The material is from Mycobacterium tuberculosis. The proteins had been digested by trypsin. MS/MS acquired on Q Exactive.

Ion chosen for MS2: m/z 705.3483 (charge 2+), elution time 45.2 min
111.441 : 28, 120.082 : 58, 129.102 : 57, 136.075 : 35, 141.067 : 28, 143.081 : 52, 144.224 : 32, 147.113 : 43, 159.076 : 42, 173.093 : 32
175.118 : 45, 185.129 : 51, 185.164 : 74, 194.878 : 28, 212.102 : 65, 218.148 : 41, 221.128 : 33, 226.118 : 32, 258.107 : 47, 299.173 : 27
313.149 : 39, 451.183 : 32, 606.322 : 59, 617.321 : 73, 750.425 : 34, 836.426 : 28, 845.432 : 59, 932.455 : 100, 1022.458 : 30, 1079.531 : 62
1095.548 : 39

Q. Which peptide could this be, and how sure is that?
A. GTATFSDIANDVAK (prob. 99%)

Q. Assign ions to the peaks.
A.
* 120.082 = Imm-F
* 129.102 = y1-H2O+
* 141.067 = b2-H2O+
* 147.113 = y1+
* 159.076 = b2+
* 185.129 = internal-IA
* 212.102 = b3-H2O+
* 218.148 = y2+
* 299.173 = internal-IAN
* 313.149 = b4-H2O+
* 451.183 = internal-TFSD
* 617.321 = y6+
* 845.432 = y8+
* 932.455 = y9+
* 1079.531 = y10+

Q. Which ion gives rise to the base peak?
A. The signal at m/z 932.455 is annotated y9+: the last 9 residues (SDIANDVAK), charge 1+.